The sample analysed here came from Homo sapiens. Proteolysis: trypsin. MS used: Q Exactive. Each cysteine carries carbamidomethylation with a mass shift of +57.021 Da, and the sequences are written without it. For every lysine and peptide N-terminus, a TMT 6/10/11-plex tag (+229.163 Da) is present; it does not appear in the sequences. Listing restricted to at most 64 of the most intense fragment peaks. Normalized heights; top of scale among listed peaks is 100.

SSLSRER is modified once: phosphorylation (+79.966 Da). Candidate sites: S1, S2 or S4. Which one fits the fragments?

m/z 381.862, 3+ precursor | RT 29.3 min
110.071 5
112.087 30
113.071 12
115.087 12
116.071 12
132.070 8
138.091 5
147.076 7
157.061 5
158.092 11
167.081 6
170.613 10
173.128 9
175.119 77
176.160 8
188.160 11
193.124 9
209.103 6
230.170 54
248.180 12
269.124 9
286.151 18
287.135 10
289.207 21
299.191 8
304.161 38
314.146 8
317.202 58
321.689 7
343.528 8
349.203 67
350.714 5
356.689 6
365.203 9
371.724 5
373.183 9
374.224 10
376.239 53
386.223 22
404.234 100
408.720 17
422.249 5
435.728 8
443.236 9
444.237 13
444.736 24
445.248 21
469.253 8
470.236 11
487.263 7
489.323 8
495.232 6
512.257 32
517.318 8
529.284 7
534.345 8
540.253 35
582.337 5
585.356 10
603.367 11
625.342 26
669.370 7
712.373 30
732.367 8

On the basis of b2 at 404.234 and b3 at 517.318, the site that fits is S4, not S2. The evidence from b1 at 317.202, b2 at 404.234 and b3 at 517.318 fits S4 and not S1. It sits on S4: SSLS(+79.97)RER.

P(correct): 0.99
Fragment ions: 112.087 [R-NH3 immonium], 158.092 [y1-NH3], 175.119 [y1], 230.170 [tag ion], 286.151 [y2-H2O], 287.135 [y2-NH3], 289.207 [a1], 304.161 [y2], 317.202 [b1], 321.689 [y5-H3PO4++], 349.203 [parent-H3PO4+++], 365.203 [y6-H3PO4++], 371.724 [b5-H3PO4++], 376.239 [a2], 386.223 [b2-H2O], 404.234 [b2], 443.236 [y3-NH3], 489.323 [a3], 517.318 [b3], 529.284 [y4-H3PO4]